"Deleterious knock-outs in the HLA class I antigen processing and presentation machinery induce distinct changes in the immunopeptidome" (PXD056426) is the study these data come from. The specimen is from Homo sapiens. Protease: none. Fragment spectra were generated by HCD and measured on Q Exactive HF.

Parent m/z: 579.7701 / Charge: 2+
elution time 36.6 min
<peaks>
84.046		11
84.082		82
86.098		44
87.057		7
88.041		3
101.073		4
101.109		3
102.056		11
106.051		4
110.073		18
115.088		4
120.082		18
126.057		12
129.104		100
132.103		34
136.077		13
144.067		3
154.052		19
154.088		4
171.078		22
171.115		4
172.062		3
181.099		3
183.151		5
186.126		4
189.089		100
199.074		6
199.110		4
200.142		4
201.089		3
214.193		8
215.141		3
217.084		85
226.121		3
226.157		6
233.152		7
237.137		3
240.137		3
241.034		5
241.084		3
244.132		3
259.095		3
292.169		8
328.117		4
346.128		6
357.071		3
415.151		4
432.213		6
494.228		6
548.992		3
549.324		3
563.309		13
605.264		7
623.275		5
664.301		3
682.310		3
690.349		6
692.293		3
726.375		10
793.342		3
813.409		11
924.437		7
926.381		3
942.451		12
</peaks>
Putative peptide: SEESYKDSTL (very high)
PTMs: none; Monoisotopic mass: 1157.5088 Da; Precursor mass error: +14.5 ppm; Explained intensity: 62%; Backbone bonds with an ion: 6 of 9; Order not fixed by the main ion series: S1-E2, K6-S8
Fragment annotation:
<peaks>
84.046		11 = imm(E-H2O)
84.082		82 = imm(K-NH3)
86.098		44 = imm(L/I)
87.057		7 = none
88.041		3 = imm(D)
101.073		4 = none
101.109		3 = imm(K)
102.056		11 = imm(E)
106.051		4 = none
110.073		18 = none
115.088		4 = none
120.082		18 = none
126.057		12 = none
129.104		100 = none
132.103		34 = y1
136.077		13 = imm(Y)
144.067		3 = none
154.052		19 = none
154.088		4 = none
171.078		22 = none
171.115		4 = none
172.062		3 = none
181.099		3 = none
183.151		5 = none
186.126		4 = none
189.089		100 = a2
199.074		6 = b2-H2O
199.110		4 = none
200.142		4 = none
201.089		3 = none
214.193		8 = none
215.141		3 = y2-H2O
217.084		85 = b2
226.121		3 = none
226.157		6 = none
233.152		7 = y2
237.137		3 = none
240.137		3 = none
241.034		5 = none
241.084		3 = internal EE-H2O
244.132		3 = internal KD
259.095		3 = internal EE
292.169		8 = internal YK
328.117		4 = b3-H2O
346.128		6 = b3
357.071		3 = none
415.151		4 = b4-H2O
432.213		6 = internal KDST
494.228		6 = internal SYKD
548.992		3 = none
549.324		3 = none
563.309		13 = y5
605.264		7 = none
623.275		5 = none
664.301		3 = none
682.310		3 = none
690.349		6 = none
692.293		3 = none
726.375		10 = y6
793.342		3 = none
813.409		11 = y7
924.437		7 = y8-H2O
926.381		3 = b8
942.451		12 = y8
</peaks>